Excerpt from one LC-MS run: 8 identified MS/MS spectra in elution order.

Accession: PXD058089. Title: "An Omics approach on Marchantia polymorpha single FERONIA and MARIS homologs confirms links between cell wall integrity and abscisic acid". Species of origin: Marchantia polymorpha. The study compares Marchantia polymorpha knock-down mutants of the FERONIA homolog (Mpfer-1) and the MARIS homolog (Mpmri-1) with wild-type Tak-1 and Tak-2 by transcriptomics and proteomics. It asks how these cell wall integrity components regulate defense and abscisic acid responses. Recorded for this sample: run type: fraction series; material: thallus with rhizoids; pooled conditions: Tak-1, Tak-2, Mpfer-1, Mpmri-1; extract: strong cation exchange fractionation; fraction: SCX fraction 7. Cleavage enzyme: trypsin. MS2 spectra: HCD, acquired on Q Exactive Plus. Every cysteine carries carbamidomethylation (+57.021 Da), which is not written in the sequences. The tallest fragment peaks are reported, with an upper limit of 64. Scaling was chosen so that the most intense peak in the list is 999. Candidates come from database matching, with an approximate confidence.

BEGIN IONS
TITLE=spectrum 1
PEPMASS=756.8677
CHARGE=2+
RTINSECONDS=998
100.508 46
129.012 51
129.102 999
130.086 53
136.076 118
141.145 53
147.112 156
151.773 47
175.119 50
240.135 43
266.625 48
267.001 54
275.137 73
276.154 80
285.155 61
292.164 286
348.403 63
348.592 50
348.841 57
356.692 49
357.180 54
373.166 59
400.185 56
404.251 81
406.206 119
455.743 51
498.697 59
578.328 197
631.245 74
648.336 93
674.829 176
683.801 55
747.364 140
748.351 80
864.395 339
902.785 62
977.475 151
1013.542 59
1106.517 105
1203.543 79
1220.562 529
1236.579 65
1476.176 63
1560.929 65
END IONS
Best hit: YKNELSEEDKEK via the M+1 peak (prob. 99%)
Formula: C64H102N16O26
Cleavages seen: 8 of 11
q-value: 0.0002
Peak assignments: 129.102 is y1-H2O; 1220.562 is y10; 292.164 is b2; 674.829 is y11++; 147.112 is y1; 977.475 is y8; 747.364 is parent-H2O++; 406.206 is b3; 136.076 is immonium Y; 1106.517 is y9; 648.336 is b5; 404.251 is y3; 276.154 is y2; 1203.543 is y10-NH3; 275.137 is b2-NH3; 1236.579 is b10; 130.086 is y1-NH3

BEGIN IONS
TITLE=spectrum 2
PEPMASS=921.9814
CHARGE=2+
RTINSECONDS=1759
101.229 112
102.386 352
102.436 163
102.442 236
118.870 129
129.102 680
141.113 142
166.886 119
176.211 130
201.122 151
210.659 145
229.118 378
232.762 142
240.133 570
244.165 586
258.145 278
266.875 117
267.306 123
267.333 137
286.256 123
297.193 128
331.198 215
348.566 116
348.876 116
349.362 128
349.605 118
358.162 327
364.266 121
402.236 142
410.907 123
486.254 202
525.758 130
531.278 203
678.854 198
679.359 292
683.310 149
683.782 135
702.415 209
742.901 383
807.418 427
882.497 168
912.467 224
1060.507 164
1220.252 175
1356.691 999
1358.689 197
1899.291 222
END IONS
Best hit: VEEKPAKVDSVEEASPK via the M+1 peak (prob. 99%)
Formula: C79H132N20O30
Cleavages seen: 8 of 16
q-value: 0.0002
Protein: Elongation factor Ts, mitochondrial (EFTS, A0A176WAV9)
Peak assignments: 1356.691 is y13; 129.102 is y1-H2O; 244.165 is y2; 240.133 is int(EK-H2O); 807.418 is y15++; 742.901 is y14++; 229.118 is b2; 358.162 is b3; 679.359 is y13++ isotope; 258.145 is int(EK); 912.467 is parent-H2O++; 331.198 is y3; 531.278 is y5; 486.254 is b4; 678.854 is y13++; 1060.507 is y10; 201.122 is a2; 402.236 is y4; 297.193 is int(KPA)

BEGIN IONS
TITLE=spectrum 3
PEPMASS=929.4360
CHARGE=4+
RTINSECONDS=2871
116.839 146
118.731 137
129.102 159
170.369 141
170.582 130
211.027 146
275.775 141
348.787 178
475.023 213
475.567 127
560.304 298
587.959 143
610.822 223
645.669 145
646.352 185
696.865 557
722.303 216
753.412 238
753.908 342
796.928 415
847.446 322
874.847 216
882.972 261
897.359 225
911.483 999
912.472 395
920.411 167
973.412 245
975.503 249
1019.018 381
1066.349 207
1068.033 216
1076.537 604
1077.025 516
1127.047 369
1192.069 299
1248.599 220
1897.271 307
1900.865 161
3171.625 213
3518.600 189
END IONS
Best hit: KAEN(deam)GDAGTGASGTNETDSQGATSLTATGRPPGPGPGATR via the M+1 peak (prob. 90%)
Formula: C148H241N49O63
Cleavages seen: 15 of 39
Protein: Transcription initiation factor TFIID component TAF4 C-terminal domain-containing protein (AXG93_625s1250, A0A176VF25)
Peak assignments: 911.483 is y20++; 1076.537 is y23++; 696.865 is y15++; 796.928 is y17++; 1019.018 is y22++; 1127.047 is y24++; 753.908 is y16++ isotope; 847.446 is y18++; 560.304 is y12++; 882.972 is y19++; 975.503 is y21++; 973.412 is b11; 753.412 is y16++; 610.822 is y13++; 1248.599 is y26++; 1068.033 is y23-NH3++; 722.303 is b16-H2O++; 646.352 is y14++

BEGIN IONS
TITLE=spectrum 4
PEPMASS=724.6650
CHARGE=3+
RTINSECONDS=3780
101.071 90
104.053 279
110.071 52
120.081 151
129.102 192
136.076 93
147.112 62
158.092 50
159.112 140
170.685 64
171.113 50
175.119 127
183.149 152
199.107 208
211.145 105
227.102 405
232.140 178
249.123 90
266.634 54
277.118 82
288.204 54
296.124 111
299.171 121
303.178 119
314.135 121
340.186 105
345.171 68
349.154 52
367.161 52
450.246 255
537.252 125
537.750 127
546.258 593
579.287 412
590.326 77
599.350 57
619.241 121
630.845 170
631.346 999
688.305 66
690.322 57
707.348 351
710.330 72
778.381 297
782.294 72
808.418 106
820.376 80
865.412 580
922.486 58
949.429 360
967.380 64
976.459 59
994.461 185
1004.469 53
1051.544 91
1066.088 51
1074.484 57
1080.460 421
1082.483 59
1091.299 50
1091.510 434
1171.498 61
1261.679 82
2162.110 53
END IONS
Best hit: IGQYKDDEMPESAQEFAGR via the M+1 peak (prob. 99%)
Formula: C92H139N25O34S
Cleavages seen: 15 of 18
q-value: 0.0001
Peak assignments: 546.258 is y10++; 865.412 is y8; 1091.510 is y10; 1080.460 is b9; 579.287 is y5; 227.102 is int(PE); 949.429 is b8; 707.348 is y6; 778.381 is y7; 104.053 is immonium M; 450.246 is y4; 199.107 is int(PE-CO); 994.461 is y9; 232.140 is y2; 120.081 is immonium F; 175.119 is y1; 537.750 is y10-NH3++; 537.252 is y10-H2O++; 314.135 is int(PES); 299.171 is b3; 303.178 is y3; 296.124 is int(PES-H2O); 136.076 is immonium Y; 101.071 is immonium Q; 249.123 is int(EF-CO); 277.118 is int(EF); 820.376 is b7; 590.326 is b5; 345.171 is y6-H2O++; 688.305 is b12-H2O++; 976.459 is y9-H2O; 1074.484 is y10-NH3; 690.322 is y6-NH3; 171.113 is b2; 158.092 is y1-NH3

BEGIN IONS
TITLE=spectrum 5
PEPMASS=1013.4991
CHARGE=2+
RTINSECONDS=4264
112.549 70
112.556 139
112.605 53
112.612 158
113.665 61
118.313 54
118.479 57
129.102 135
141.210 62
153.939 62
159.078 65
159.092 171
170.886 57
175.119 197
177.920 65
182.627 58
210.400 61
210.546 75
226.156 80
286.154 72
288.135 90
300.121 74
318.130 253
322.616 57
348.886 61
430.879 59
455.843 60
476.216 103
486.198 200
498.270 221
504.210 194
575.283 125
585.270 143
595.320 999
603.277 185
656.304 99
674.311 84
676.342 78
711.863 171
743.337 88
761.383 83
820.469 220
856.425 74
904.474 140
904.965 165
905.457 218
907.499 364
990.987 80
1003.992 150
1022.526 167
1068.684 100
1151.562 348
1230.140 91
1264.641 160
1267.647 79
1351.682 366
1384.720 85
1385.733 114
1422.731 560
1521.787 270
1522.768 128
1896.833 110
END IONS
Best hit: TDTWVASIEDSPKPPPER via the M+1 peak (prob. 99%)
Formula: C89H137N23O31
Cleavages seen: 13 of 17
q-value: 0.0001
Protein: 6-phosphogluconolactonase (AXG93_1881s1220, A0A176W5F0)
Peak assignments: 595.320 is y5; 1422.731 is y13; 1351.682 is y12; 907.499 is y8; 1151.562 is y10; 1521.787 is y14; 318.130 is b3; 498.270 is y4; 820.469 is y7; 486.198 is b4-H2O; 175.119 is y1; 504.210 is b4; 603.277 is b5; 159.092 is immonium W; 711.863 is y13++; 1022.526 is y9; 904.965 is y16++; 1264.641 is y11; 1003.992 is parent-H2O++; 585.270 is b5-H2O; 575.283 is a5; 476.216 is a4; 656.304 is b6-H2O; 288.135 is int(TW); 743.337 is b7-H2O; 674.311 is b6; 226.156 is int(PK); 676.342 is y12++; 300.121 is b3-H2O; 856.425 is b8-H2O; 286.154 is y2-H2O; 159.078 is int(AS)

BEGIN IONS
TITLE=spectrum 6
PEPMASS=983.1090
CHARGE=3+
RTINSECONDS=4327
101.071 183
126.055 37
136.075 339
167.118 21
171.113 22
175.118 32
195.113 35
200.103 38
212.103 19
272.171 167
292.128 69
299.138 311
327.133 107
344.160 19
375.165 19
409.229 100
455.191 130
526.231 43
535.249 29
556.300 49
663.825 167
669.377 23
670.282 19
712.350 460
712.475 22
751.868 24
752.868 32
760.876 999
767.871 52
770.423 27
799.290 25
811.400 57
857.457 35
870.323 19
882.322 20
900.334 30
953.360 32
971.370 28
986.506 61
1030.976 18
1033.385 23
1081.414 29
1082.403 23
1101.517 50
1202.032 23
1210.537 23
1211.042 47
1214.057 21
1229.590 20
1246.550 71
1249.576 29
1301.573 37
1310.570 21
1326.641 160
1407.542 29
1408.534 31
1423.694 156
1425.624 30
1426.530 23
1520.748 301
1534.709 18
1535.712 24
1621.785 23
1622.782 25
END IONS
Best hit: YYQAGSSEM(ox)YGATPPPQDESTLFHPR via the M+2 peak (prob. 99%)
Formula: C130H185N33O44S
Cleavages seen: 19 of 25
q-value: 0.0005
Peak assignments: 760.876 is y13++; 712.350 is y12++; 136.075 is immonium Y; 299.138 is a2; 1520.748 is y13; 101.071 is immonium Q; 272.171 is y2; 663.825 is y11++; 1326.641 is y11; 1423.694 is y12; 455.191 is b3; 327.133 is b2; 409.229 is y3; 292.128 is int(YQ); 986.506 is y8; 811.400 is y14++; 1101.517 is y9; 556.300 is y4; 1211.042 is y22++ isotope; 526.231 is b4; 200.103 is int(QA); 1301.573 is y24-NH3++; 857.457 is y7; 195.113 is int(PP); 175.118 is y1; 1408.534 is b13-NH3; 1407.542 is b13-H2O; 535.249 is int(PPPQD); 770.423 is y6; 1622.782 is y14 isotope; 751.868 is y13-H2O++; 1033.385 is b9; 1202.032 is y22-NH3++; 669.377 is y5; 1621.785 is y14; 1210.537 is y22++; 167.118 is int(PP-CO); 1229.590 is y10; 670.282 is b6

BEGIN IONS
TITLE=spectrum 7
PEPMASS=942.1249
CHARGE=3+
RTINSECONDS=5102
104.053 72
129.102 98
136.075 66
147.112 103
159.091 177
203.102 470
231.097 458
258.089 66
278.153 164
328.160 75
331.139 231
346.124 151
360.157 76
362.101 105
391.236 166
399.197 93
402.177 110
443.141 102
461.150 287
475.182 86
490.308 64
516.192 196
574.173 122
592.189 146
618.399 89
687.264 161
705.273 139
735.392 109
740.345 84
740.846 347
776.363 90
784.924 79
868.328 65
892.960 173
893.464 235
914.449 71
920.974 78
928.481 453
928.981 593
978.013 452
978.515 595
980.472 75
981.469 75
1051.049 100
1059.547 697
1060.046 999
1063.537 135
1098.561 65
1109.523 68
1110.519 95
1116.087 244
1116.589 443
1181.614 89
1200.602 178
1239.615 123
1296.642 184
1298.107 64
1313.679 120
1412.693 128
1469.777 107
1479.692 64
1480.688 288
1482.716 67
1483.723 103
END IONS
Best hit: TEDDMLYVASEVGVLHSNEDKVIMK via the M+2 peak (prob. 99%)
Formula: C121H196N30O43S2
Cleavages seen: 18 of 24
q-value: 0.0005
Protein: glutamate synthase (ferredoxin) (AXG93_3217s1470, A0A176VWF3)
Peak assignments: 1060.046 is y19++ isotope; 1059.547 is y19++; 978.515 is y18++ isotope; 928.981 is y17++ isotope; 203.102 is a2; 231.097 is b2; 928.481 is y17++; 978.013 is y18++; 1116.589 is y20++ isotope; 461.150 is b4; 1116.087 is y20++; 893.464 is y16++ isotope; 1296.642 is y23++; 1200.602 is y10; 892.960 is y16++; 391.236 is y3; 278.153 is y2; 687.264 is b6-H2O; 346.124 is b3; 592.189 is b5; 705.273 is b6; 1063.537 is y9; 1313.679 is y11; 735.392 is y13++; 1469.777 is y13; 362.101 is int(DDM); 147.112 is y1; 443.141 is b4-H2O; 129.102 is y1-H2O; 618.399 is y5; 1181.614 is y21++; 475.182 is int(DDML); 784.924 is y14++; 360.157 is int(DML); 104.053 is immonium M; 136.075 is immonium Y; 490.308 is y4

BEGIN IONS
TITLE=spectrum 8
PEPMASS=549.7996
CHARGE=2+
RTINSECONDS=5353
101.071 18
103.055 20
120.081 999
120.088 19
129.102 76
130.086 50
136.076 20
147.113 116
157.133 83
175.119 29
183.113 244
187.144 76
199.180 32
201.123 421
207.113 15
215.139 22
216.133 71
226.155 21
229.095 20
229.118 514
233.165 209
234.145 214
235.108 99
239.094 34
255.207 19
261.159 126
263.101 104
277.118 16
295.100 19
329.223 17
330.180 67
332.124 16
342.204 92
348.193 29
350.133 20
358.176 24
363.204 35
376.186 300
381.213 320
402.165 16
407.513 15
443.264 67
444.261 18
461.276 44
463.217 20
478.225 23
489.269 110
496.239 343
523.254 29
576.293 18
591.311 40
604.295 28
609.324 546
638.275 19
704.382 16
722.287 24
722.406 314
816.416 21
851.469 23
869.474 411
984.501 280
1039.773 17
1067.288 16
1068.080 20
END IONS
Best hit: LDFLIDFSK via the M+1 peak (prob. 99%)
Formula: C53H80N10O15
Cleavages seen: 8 of 8
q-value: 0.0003
Protein: Uncharacterized protein (AXG93_4859s1010, A0A176WEP7)
Peak assignments: 120.081 is immonium F; 609.324 is y5; 229.118 is b2; 201.123 is a2; 869.474 is y7; 496.239 is y4; 381.213 is y3; 722.406 is y6; 376.186 is b3; 984.501 is y8; 234.145 is y2; 233.165 is int(FL-CO); 261.159 is int(FL); 147.113 is y1; 489.269 is b4; 263.101 is int(DF); 235.108 is int(FS); 342.204 is int(LID); 129.102 is y1-H2O; 216.133 is y2-H2O; 130.086 is y1-NH3; 461.276 is a4; 591.311 is y5-H2O; 363.204 is y3-H2O; 348.193 is a3; 358.176 is b3-H2O; 478.225 is y4-H2O; 851.469 is y7-H2O; 350.133 is int(DFS); 463.217 is int(IDFS); 332.124 is int(DFS-H2O); 207.113 is int(FS-CO)